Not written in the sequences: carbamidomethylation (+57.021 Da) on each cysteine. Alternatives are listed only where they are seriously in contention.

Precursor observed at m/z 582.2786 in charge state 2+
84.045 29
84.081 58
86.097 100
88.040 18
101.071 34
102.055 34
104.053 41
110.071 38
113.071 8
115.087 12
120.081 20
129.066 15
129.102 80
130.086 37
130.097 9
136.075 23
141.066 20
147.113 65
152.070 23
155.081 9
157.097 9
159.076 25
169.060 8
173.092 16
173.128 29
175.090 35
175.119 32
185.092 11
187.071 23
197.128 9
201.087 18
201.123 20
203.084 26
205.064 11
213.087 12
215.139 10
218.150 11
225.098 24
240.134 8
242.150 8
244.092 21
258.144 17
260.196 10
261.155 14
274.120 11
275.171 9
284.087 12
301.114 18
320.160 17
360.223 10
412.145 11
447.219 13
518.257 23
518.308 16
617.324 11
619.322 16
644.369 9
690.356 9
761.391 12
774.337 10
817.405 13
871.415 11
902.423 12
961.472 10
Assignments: immonium E-H2O 84.045, immonium K-NH3 84.081, immonium Q 101.071, immonium E 102.055, immonium M 104.053, y1-H2O 129.102, y1-NH3 130.086, y1 147.113, a2 175.090, b2 203.084, y2-NH3 258.144, b3 274.120, y2 275.171, y5 690.356, y6 761.391, y8 961.472
Putative peptide: MAAEATQWQK, 99%
PTMs: none | Elemental formula: C50H78N14O16S | Theoretical neutral mass: 1162.5441 Da | Matched intensity: 38% | Backbone bonds with an ion: 6 of 9 | Taxon: Sparus aurata | Stretches of unproven order: M1-A2, T6-W8

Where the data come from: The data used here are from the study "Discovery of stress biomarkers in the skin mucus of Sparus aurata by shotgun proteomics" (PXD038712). Sample: Sparus aurata. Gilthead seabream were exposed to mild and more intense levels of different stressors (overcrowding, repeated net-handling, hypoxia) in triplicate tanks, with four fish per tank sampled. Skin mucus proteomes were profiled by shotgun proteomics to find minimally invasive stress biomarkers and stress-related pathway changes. Experimental condition: material: skin mucus; treatment: hypoxia. Digestion protease: trypsin. The instrument used was Q Exactive.